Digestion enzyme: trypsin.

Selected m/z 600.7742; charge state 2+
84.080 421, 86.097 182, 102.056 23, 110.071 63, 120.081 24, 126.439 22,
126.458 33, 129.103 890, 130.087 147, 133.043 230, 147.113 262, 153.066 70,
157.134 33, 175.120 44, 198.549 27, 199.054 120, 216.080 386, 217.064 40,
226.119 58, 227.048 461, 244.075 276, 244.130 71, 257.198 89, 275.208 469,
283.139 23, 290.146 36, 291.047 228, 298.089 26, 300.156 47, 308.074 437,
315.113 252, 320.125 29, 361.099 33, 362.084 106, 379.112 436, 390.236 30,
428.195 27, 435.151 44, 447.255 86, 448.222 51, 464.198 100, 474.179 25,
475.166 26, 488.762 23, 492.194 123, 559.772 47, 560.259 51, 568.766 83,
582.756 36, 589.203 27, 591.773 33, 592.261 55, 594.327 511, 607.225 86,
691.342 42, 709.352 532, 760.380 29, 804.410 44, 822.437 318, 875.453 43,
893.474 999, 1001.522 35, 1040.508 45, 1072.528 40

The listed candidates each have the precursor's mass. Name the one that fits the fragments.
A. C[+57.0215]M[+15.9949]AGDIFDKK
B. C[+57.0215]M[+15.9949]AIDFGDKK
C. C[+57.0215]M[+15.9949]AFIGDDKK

B

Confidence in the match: confident, 99%
What each peak is: 147.113 is y1, 275.208 is y2, 390.236 is y3, 447.255 is y4, 594.327 is y5, 709.352 is y6, 822.437 is y7, 893.474 is y8, 1040.508 is y9, 308.074 is b2, 379.112 is b3, 492.194 is b4, 607.225 is b5, 129.103 is y1-H2O, 130.087 is y1-NH3, 257.198 is y2-H2O, 691.342 is y6-H2O, 244.075 is b2-CH4SO, 315.113 is b3-CH4SO, 361.099 is b3-H2O, 428.195 is b4-CH4SO, 474.179 is b4-H2O, 133.043 is a1, 464.198 is a4, 591.773 is parent-H2O++, 592.261 is parent-NH3++, 244.130 is int. DK, 300.156 is int. AID, 320.125 is int. DFG, 435.151 is int. DFGD, 448.222 is int. FGDK, 84.080 is Imm-K-NH3, 86.097 is Imm-L/I, 120.081 is Imm-F